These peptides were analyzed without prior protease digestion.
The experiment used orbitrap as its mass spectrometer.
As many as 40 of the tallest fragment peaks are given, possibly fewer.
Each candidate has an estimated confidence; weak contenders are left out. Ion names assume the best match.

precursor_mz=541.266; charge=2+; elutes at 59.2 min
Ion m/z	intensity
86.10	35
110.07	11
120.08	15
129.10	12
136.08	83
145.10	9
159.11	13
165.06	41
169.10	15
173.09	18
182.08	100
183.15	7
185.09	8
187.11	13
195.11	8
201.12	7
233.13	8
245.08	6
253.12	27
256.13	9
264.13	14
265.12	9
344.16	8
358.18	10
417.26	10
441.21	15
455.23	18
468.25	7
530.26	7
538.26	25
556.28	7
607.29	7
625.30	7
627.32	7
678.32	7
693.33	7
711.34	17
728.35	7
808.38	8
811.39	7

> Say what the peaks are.
182.08: y1; 253.12: y2; 711.34: y6; 187.11: b2; 468.25: b5; 693.33: y6-18; 169.10: b2-18; 256.13: b3-18; 811.39: b8-18; 159.11: a2; 145.10: internal TA-28; 173.09: internal TA; 185.09: internal SP; 195.11: internal PP; 265.12: internal YT; 358.18: internal PPY; 455.23: internal PPPY; 530.26: internal PPYTA; 556.28: internal PPPYT; 136.08: imm. Y

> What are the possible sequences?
{"VSSPPPYTAY": "99%"}

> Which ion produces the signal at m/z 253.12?
The peak at m/z 253.12 comes from y2, that is, the last 2 residues (AY), charge 1+.

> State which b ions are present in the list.
b2 and b5.